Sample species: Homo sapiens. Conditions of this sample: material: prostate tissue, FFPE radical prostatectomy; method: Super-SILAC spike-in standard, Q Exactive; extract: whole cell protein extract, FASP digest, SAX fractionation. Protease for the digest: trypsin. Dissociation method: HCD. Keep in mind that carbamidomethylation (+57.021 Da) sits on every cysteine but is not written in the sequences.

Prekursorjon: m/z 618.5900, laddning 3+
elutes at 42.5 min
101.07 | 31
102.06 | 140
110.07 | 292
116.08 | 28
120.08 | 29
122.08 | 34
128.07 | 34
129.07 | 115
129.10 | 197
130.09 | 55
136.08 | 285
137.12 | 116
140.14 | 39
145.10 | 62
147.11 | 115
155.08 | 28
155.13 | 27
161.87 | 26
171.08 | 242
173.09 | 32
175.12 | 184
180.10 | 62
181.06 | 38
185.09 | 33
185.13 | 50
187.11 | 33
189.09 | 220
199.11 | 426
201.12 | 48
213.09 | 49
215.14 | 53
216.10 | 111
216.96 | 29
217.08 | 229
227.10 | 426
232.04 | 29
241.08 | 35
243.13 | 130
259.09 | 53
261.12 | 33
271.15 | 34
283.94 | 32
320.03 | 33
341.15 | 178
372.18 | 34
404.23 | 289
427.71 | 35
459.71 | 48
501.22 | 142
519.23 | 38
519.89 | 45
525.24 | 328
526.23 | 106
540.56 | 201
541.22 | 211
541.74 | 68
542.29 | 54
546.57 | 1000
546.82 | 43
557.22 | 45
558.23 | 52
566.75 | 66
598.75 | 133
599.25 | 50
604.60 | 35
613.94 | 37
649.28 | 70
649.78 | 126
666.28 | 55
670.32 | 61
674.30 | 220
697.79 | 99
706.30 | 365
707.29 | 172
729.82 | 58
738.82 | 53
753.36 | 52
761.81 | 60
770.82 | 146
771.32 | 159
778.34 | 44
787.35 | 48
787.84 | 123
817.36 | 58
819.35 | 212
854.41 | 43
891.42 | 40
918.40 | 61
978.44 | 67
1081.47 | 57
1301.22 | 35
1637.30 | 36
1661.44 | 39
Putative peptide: TDPENTDYTM(ox)EHGATR (prob. 99%)
PTMs: oxidation on M10; Chemical formula: C74H112N22O32S; Matched intensity: 49%; Backbone bonds with an ion: 12 of 15; Protein's organism: Homo sapiens; Neutral mass: 1852.748 Da; Order taken from the database: T1-D2, G13-T15
Assignments: {"immonium E": 102.06, "immonium H": 110.07, "immonium Y": 136.08, "y1": 175.12, "a2": 189.09, "b2": 217.08, "y5(2+)": 271.15, "int PEN": 341.15, "y4": 404.23, "y8(2+)": 459.71, "y14(3+)": 546.57, "b5": 557.22, "y10-CH4SO(2+)": 566.75, "y10(2+)": 598.75, "y11(2+)": 649.28, "y6": 670.32, "y12-CH4SO(2+)": 674.30, "y12-NH3(2+)": 697.79, "y12(2+)": 706.30, "y13-CH4SO(2+)": 738.82, "y7-CH4SO": 753.36, "y13-H2O(2+)": 761.81, "y13(2+)": 770.82, "y13(2+) M+1": 771.32, "y14-CH4SO(2+)": 787.35, "y7": 817.36, "y14(2+)": 819.35, "y8-CH4SO": 854.41, "y8": 918.40, "y9": 1081.47}